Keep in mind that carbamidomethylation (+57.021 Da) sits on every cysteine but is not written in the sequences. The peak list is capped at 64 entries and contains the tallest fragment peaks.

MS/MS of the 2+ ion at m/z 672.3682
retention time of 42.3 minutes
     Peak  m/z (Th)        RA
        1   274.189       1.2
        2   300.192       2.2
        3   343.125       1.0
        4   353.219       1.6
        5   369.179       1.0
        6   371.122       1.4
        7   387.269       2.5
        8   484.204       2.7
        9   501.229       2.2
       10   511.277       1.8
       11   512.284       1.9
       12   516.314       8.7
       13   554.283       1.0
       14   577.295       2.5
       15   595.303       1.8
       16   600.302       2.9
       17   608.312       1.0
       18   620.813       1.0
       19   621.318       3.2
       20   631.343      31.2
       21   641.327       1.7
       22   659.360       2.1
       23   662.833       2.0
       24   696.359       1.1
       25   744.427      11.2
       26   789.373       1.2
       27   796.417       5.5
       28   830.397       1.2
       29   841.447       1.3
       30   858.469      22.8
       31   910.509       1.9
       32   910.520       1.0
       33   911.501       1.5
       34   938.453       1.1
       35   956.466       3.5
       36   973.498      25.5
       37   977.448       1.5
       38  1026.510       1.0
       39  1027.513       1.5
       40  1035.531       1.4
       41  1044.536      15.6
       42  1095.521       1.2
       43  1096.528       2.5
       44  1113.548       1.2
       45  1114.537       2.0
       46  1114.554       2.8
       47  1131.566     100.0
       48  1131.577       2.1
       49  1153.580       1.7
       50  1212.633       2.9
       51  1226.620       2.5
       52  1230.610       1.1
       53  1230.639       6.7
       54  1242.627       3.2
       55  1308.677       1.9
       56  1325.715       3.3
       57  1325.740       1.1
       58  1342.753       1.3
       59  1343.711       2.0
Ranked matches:
#1 LVSADNLDELVR [99%]
Mods: none
Chemical formula: C57H98N16O21
Calculated monoisotopic mass: 1342.7092 Da
Matched intensity: 78%
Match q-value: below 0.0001
Precursor neutral mass: 1342.722 Da
Identified fragments:
| m/z | ion |
|---|---|
| 274.189 | y2 |
| 300.192 | b3 |
| 353.219 | b4-H2O |
| 387.269 | y3 |
| 516.314 | y4 |
| 600.302 | b6 |
| 631.343 | y5 |
| 696.359 | b7-NH3 |
| 744.427 | y6 |
| 841.447 | y7-NH3 |
| 858.469 | y7 |
| 956.466 | y8-NH3 |
| 973.498 | y8 |
| 1027.513 | y9-NH3 |
| 1044.536 | y9 |
| 1113.548 | y10-H2O |
| 1114.537 | y10-NH3 |
| 1131.566 | y10 |
| 1212.633 | y11-H2O |
| 1230.639 | y11 |
| 1343.711 | precursor |

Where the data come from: This one is from Chryseobacterium nematophagum. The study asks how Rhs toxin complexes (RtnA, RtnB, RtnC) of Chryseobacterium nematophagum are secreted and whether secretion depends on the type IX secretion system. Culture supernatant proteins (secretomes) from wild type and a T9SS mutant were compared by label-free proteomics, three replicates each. Sample details: material: culture supernatant (secreted proteins); time: overnight culture; extract: TCA precipitation. Digested with trypsin. MS instrument: timsTOF HT.